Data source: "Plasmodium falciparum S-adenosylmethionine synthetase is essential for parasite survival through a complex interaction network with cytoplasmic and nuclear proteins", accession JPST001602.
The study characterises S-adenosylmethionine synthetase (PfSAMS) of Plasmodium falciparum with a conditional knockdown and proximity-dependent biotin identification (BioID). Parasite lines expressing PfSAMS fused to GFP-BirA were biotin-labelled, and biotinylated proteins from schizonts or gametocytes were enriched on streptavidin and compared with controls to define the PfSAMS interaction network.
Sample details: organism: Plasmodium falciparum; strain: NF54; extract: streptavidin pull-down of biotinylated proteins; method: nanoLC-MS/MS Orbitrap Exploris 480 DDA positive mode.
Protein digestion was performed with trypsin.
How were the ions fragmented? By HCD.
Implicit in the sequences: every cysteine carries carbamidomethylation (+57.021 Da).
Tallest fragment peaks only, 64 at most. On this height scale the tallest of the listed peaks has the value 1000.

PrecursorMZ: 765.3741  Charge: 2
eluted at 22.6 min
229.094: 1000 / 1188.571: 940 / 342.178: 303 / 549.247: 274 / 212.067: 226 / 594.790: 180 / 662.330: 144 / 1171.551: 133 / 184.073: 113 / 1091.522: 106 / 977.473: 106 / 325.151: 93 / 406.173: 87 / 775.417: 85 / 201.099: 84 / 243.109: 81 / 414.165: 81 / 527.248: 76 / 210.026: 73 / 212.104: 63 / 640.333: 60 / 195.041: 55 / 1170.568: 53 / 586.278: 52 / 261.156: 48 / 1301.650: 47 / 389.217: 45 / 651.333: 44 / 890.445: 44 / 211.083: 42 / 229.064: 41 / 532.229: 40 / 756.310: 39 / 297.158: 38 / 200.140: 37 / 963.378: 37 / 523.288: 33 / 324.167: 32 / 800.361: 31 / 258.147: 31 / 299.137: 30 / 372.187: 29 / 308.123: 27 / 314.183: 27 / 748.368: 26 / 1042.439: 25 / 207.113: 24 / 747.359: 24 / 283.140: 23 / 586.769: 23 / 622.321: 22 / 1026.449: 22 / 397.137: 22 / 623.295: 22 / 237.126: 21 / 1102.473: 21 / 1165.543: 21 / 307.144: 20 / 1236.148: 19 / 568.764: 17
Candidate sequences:
- NNLPNSDIICNQK, confident
Modified residues: only the fixed ones; Precursor mass error: +2.1 ppm; Intensity explained: 81%; Cleavages seen: 9 of 12; Observed mass: 1528.734 Da; Order not fixed by the main ion series: N11-K13
Explained peaks:
201.10: a2
211.08: b2-H2O
212.07: b2-NH3
212.10: int PN
229.09: b2
243.11: int NQ
258.15: y2-NH3
299.14: int PNS
314.18: a3
324.17: b3-H2O
325.15: b3-NH3
342.18: b3
372.19: y3-NH3
389.22: y3
414.17: int PNSD
527.25: int PNSDI
549.25: y4
586.28: y10-NH3^2
594.79: y10^2
640.33: int PNSDII
651.33: y11^2
662.33: y5
775.42: y6
890.45: y7
977.47: y8
1091.52: y9
1170.57: y10-H2O
1171.55: y10-NH3
1188.57: y10
1301.65: y11